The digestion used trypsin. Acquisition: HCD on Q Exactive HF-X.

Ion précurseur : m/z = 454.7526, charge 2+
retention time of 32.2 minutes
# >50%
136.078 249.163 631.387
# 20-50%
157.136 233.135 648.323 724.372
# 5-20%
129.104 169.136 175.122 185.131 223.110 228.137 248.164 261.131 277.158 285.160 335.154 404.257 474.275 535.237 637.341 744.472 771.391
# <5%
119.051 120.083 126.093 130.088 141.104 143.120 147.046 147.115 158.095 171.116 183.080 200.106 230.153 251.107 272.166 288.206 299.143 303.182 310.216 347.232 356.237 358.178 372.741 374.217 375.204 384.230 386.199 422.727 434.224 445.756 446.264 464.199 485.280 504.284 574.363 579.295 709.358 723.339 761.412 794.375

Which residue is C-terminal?
It is arginine (R).

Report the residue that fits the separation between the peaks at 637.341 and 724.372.
With a residue mass of 87.032, serine (S) matches the gap of 87.031.

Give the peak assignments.
175.122 y1 +R, 375.204 y3 +AE, 474.275 y4 +V, 637.341 y5 +Y, 724.372 y6 +S, 185.131 b2 +AI, 272.166 b3 +S, 158.095 y1-NH3, 358.178 y3-NH3, 157.136 a2, 136.078 immonium Y

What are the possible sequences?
{"AISYVAER": "very strong"}

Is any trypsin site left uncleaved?
No.

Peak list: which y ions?
y1, y3, y4, y5 and y6.

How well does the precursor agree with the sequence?
Taking 454.7454 as the calculated m/z, the error equals +15.7 ppm.